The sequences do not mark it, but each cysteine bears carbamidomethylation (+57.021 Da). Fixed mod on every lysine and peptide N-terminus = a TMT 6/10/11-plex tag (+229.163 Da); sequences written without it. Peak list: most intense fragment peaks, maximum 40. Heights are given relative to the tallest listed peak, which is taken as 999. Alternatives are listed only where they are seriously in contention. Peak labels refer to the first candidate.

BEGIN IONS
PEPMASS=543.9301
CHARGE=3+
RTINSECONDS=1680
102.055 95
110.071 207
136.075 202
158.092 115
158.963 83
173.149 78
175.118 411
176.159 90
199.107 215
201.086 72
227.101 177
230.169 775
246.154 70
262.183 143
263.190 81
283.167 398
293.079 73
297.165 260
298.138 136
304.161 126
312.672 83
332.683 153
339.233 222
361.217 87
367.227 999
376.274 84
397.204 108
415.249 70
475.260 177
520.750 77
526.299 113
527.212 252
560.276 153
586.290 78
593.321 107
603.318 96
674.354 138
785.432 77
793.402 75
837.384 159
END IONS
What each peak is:
- 175.118: y1+ +R
- 361.217: y3+ +SV
- 475.260: y4+ +N
- 603.318: y5+ +Q
- 674.354: y6+ +A
- 837.384: y7+ +M(diox)
- 367.227: b1+ +H
- 593.321: b3+ +PE
- 297.165: b3++
- 332.683: b4++ +A
- 793.402: b5+ +E
- 397.204: b5++
- 158.092: y1-NH3+
- 586.290: y5-NH3+
- 339.233: a1+
- 199.107: internal PE-CO
- 201.086: internal EA
- 227.101: internal PE
- 293.079: internal EM(diox)
- 298.138: internal PEA
- 102.055: imm. E
- 110.071: imm. H
- 230.169: cleaved tag
Shortlist:
1) HPEAEM(diox)AQNSVR 90%
Elemental formula: C63[13C]4H109N20[15N]O24S | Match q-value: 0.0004 | Protein: Junction plakoglobin (Jup, Q02257) | Residues: 466-477 | Species: Mus musculus | Order not fixed by the main ion series: P2-E3, S10-V11

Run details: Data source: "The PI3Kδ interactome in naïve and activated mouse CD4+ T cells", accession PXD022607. Biological source: Mus musculus. Conditions of this sample: material: CD4+ T cell blasts; extract: streptavidin affinity purification; mixed: p110δ-AviTag vs control pull-down, unstimulated vs TCR-stimulated. Cleavage enzyme: trypsin. Setup: Q Exactive Plus, HCD.